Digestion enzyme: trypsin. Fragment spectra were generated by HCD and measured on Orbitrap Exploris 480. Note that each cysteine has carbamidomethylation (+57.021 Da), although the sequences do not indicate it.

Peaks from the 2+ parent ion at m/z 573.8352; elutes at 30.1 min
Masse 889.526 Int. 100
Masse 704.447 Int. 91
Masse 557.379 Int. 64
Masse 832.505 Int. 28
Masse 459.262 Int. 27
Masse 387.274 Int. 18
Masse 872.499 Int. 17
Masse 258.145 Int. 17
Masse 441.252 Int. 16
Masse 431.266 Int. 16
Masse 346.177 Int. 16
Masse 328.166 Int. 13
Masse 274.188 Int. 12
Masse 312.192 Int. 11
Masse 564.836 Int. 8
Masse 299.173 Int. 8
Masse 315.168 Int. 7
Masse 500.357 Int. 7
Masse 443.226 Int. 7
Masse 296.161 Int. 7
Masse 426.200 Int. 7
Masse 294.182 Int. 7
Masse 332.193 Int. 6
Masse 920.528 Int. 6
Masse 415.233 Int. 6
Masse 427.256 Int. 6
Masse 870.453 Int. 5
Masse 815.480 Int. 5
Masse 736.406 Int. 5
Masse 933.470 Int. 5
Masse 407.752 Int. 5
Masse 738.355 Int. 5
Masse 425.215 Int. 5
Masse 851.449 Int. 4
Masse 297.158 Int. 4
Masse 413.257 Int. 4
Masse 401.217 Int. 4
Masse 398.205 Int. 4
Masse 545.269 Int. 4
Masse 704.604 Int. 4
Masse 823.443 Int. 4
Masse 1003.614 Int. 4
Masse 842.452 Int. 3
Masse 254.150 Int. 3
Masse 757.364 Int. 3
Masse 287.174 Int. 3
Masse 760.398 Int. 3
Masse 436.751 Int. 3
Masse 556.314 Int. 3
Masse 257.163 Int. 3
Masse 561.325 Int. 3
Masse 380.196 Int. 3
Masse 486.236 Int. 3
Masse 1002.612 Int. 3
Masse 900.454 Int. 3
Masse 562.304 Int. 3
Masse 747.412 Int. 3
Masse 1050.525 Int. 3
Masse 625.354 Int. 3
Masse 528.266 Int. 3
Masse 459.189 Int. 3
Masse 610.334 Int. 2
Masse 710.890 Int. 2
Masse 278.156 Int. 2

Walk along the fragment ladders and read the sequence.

In neutral form, the 2+ precursor at m/z 573.8352 has a mass of 1145.656 Da.

The y ions, taken from the C-terminus, build up from water plus a proton (19.018):
y2 274.188: +255.170 = tentatively R + V, order unknown
y3 387.274: +113.086 = L/I
y4 500.357: +113.083 = L/I
y5 557.379: +57.022 = G
y6 704.447: +147.068 = F
y7 832.505: +128.058 = Q
y8 889.526: +57.021 = G
y9 1002.612: +113.086 = L/I
From the final y ion to the whole peptide (MH+): 144.05 = tentatively G + S, order unknown

From the N-terminus, the b series, with one proton (1.007) as its origin:
b 258.145: +257.138 = tentatively E + K, or R + T, order unknown
b 315.168: +57.023 = G
b 443.226: +128.058 = Q
b 760.398: +317.172 = an open gap
Last b ion to whole peptide (MH+, less water): 368.25 = an open gap

Putting the steps together: <gap 144.05>LGQFGLL<gap 255.170>. This is not a full sequence. Each L may be isoleucine.

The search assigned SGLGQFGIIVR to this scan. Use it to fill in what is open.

The gap of 144.05 is SG, calculated 144.053.
The gap of 255.170 is VR, calculated 255.170.
Calculated mass 1145.656 Da; observed 1145.656 Da.

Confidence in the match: 99%
Annotated peaks:
  274.188 y2
  387.274 y3
  500.357 y4
  557.379 y5
  704.447 y6
  832.505 y7
  889.526 y8
  1002.612 y9
  258.145 b3
  315.168 b4
  443.226 b5
  760.398 b8
  257.163 y2-17
  815.480 y7-17
  872.499 y8-17
  436.751 y8-17^2
  297.158 b4-18
  425.215 b5-18
  426.200 b5-17
  287.174 a4
  415.233 a5
  564.836 precursor-18^2
  299.173 int(LGQ)
  431.266 int(FGII)